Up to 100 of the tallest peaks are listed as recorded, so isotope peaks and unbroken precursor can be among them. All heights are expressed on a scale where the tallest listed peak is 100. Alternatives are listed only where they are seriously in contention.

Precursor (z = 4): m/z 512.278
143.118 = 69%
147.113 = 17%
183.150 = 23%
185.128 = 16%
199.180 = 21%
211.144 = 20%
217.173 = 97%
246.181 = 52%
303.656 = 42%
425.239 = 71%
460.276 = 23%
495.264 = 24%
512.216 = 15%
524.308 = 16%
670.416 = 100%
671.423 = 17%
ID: GLIESMANGVLAGYPIVDVK
Estimated probability: 60%
Fragment assignments: a2 = 143.118; y1 = 147.113; internal-PI-CO = 183.150; internal-LA = 185.128; internal-PI = 211.144; y2 = 246.181; internal-PIVD = 425.239; y4 = 460.276; internal-PIVDV = 524.308; y6 = 670.416; y6 M+1 = 671.423

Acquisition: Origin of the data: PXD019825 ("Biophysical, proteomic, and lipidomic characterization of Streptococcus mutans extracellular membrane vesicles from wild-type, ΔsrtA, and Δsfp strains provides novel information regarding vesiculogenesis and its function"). The material is from Streptococcus mutans serotype C. Peptides were produced with trypsin as the protease. Spectra were acquired on Q Exactive HF.